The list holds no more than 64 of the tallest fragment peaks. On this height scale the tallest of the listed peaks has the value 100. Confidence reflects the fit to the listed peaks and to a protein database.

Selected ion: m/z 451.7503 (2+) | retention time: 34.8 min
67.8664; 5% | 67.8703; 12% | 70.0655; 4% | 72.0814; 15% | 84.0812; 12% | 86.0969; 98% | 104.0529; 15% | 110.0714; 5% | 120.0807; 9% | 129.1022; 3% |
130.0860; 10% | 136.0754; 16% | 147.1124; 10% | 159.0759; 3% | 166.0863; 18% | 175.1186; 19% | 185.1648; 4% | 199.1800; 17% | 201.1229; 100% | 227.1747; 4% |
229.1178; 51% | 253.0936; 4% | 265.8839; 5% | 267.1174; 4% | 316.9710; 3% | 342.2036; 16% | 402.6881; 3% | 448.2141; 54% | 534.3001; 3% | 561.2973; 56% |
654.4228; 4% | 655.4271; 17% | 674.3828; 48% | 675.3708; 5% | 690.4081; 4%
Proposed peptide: DIIIGSER
Reliability: 0.95
Modified residues: none
Share of listed intensity explained: 71%
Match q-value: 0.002
Source protein: General negative regulator of transcription subunit 3 (NOT3, P06102)
Protein positions: 677-684
Protein's organism: Saccharomyces cerevisiae
Neutral mass: 901.486 Da
Stretches of unproven order: D1-I2, G5-E7
Annotated peaks: Imm-L/I = 86.0969; y1 = 175.1186; internal-II-28 = 199.1800; a2 = 201.1229; internal-II = 227.1747; b2 = 229.1178; b3 = 342.2036; y4 = 448.2141; y5 = 561.2973; y6 = 674.3828

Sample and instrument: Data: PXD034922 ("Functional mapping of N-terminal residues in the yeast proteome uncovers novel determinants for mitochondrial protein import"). Sample: Saccharomyces cerevisiae. Conditions of this sample: strain: BY4741; material: cells; genotype: MAK3-protein A tagged; treatment: bait Mak3p (NatC); extract: IgG affinity purification of translating ribosomes (sel-TRAP). Digestion enzyme: trypsin. Acquisition: HCD on Q Exactive.